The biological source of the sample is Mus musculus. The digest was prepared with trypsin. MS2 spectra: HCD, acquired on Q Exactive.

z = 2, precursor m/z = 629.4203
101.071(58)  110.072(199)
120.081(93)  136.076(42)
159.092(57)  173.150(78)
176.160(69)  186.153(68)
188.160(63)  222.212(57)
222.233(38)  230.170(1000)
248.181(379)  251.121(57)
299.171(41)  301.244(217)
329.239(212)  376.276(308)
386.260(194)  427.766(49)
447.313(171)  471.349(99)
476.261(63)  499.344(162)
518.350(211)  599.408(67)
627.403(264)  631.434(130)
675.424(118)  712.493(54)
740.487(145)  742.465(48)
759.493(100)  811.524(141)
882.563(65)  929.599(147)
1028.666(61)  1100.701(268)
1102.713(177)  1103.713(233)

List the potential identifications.
- [+229.1629]-VGLQLAAK[+229.1629] | 0.99

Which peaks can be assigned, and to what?
101.071 Q immonium; 230.170 tag ion; 299.171 internal GLQ; 301.244 a(1); 329.239 b(1); 376.276 y(1); 386.260 b(2); 447.313 y(2); 471.349 a(3); 499.344 b(3); 518.350 y(3); 599.408 a(4); 627.403 b(4); 631.434 y(4); 712.493 a(5); 740.487 b(5); 742.465 y(5)-NH3; 759.493 y(5); 811.524 b(6); 882.563 b(7); 929.599 y(7)